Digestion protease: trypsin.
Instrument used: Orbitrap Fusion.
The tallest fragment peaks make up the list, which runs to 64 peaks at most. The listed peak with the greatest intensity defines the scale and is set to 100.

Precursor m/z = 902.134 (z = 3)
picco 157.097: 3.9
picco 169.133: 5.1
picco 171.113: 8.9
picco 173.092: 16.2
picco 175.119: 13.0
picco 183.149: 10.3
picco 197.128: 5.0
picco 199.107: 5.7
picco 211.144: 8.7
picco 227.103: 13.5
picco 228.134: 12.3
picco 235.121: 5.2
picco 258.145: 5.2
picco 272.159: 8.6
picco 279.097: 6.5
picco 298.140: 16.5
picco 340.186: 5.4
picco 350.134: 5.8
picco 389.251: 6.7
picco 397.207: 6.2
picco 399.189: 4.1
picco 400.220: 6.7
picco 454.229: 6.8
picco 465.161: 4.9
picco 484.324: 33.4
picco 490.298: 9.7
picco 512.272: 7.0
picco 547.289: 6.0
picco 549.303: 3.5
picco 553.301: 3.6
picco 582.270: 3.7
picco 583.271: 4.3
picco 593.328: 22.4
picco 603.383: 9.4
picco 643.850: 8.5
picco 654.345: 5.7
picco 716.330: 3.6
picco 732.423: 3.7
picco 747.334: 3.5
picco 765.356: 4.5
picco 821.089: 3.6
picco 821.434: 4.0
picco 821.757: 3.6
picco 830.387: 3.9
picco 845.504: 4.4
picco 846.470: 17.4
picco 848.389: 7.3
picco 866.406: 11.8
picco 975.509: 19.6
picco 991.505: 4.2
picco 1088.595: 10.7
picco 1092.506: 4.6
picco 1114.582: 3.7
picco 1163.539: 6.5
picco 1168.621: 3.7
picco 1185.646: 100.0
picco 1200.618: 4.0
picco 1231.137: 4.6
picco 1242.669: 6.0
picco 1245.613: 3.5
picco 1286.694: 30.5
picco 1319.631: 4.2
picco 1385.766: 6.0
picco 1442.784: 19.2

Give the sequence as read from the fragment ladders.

The precursor sits at m/z 902.134 with charge 3+, so the neutral mass is 2703.380 Da.

The y series is read from the C-terminus and starts from water plus a proton (19.018):
y1 175.119: +156.101 = R
y3 389.251: +214.132 = a gap that may be L/I + T (this step gives no order)
y4 490.298: +101.047 = T
y5 603.383: +113.085 = L/I
y6 732.423: +129.040 = E
y7 846.470: +114.047 = N
y8 975.509: +129.039 = E
y9 1088.595: +113.086 = L/I
y10 1185.646: +97.051 = P
y11 1286.694: +101.048 = T
y12 1385.766: +99.072 = V
y13 1442.784: +57.018 = G
End of the y ladder to MH+: 1261.60 = residues left unassigned

Reading the b ions from the N-terminus, with a proton (1.007) as the start:
b2 173.092: +172.085 = a gap that may be A + T (this step gives no order)
b3 272.159: +99.067 = V
b4 400.220: +128.061 = Q
b5 547.289: +147.069 = F
b7 765.356: +218.067 = a gap that may be A + M(+15.99), or M + S (this step gives no order)
b8 866.406: +101.050 = T
b10 1092.506: +226.100 = a gap that may be E + P (this step gives no order)
b11 1163.539: +71.033 = A
b(n) 1319.631: +156.092 = a gap that may be R, or G + V (this step gives no order)

The complement of y 1442.784 lies 99.07 from b 1163.539: V

These singly charged ions give only part of the sequence: [172.085 Da]VQF[218.067 Da]T[226.100 Da]AVGVTPLENELT[214.132 Da]R. L = Leu or Ile.

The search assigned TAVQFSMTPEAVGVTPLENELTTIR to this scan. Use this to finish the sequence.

Gap 172.085 -> TA (172.085)
Gap 218.067 -> SM (218.073)
Gap 226.100 -> PE (226.095)
Gap 214.132 -> TI (214.132)
Whole peptide: calculated 2703.379 Da, measured 2703.380.

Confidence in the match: 99%
Fragment ions: y1 (175.12); y3 (389.25); y4 (490.30); y5 (603.38); y6 (732.42); y7 (846.47); y8 (975.51); y9 (1088.60); y10 (1185.65); y10++ (593.33); y11 (1286.69); y11++ (643.85); y12 (1385.77); y13 (1442.78); b2 (173.09); b3 (272.16); b4 (400.22); b5 (547.29); b7 (765.36); b8 (866.41); b10 (1092.51); b11 (1163.54); b13 (1319.63); y10-NH3 (1168.62); b8-H2O (848.39); internal-VG (157.10); internal-AV (171.11); internal-PL-CO (183.15); internal-TP (199.11); internal-PL (211.14); internal-PE (227.10); internal-VQ (228.13); internal-GVT (258.15); internal-PEA (298.14); internal-PLE (340.19); internal-PEAV (397.21); internal-TPEA (399.19); internal-PLEN (454.23); internal-PEAVGV (553.30); internal-PLENE (583.27)